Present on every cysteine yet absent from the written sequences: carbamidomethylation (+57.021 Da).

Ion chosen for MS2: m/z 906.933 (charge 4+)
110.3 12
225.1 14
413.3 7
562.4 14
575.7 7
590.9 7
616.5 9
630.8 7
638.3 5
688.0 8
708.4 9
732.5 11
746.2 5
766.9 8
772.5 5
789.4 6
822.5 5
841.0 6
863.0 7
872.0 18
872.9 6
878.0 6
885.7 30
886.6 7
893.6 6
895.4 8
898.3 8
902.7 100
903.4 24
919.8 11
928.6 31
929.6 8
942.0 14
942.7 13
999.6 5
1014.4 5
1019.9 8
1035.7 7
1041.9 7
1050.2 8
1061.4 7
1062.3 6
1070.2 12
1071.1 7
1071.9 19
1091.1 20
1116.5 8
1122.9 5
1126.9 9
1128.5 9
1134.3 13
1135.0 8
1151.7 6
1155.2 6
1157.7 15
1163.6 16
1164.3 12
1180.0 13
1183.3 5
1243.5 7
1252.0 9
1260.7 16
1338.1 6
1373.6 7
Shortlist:
#1 HSMGPGAQGKGDGSGAMTDLPEGILGENEVLSNRDK	0.99
Mods: none
Elemental formula: C148H242N46O56S2
Theoretical neutral mass: 3623.6944 Da
Explained intensity: 57%
Bond coverage: 14 of 35
Order not shown by the fragments: H1-S2, M3-G4, P5-A7, Q8-D12, G15-M17, P21-E22, G23-I24, G26-V30, L31-K36
Fragment assignments:
- y6, 732.5
- y11, 1260.7
- y11 2+, 630.8
- y12, 1373.6
- y14 2+, 772.5
- y16 2+, 885.7
- y17 2+, 942.0
- y18 2+, 999.6
- y19 2+, 1050.2
- y22 2+, 1180.0
- y24 2+, 1252.0
- y32 3+, 1071.9
- y34 3+, 1134.3
- b2, 225.1
- b4, 413.3
- b7, 638.3
- b12 2+, 562.4
- b13 2+, 590.9
- b19 2+, 872.0
- b20 2+, 928.6
- b24 2+, 1126.9
- b25 2+, 1183.3
- b19-H2O 2+, 863.0
- b20-H2O 2+, 919.8
- b23 2+ or b33 3+, 1070.2
- b13-NH3 or y35 3+, 1163.6
- precursor-H2O 4+, 902.7

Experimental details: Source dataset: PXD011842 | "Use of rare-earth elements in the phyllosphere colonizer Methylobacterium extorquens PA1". The sample comes from Methylorubrum extorquens PA1. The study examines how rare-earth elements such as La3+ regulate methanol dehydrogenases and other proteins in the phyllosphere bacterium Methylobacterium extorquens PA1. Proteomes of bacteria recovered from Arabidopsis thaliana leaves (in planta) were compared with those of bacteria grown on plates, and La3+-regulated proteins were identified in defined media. The sample: strain: PA1; material: bacterial cells; setting: in planta (Arabidopsis thaliana phyllosphere). Proteins were proteolysed with trypsin. The measurements used Orbitrap Fusion as the mass spectrometer and HCD for fragmentation. Fragments were measured at unit resolution, so match them within 0.5 m/z.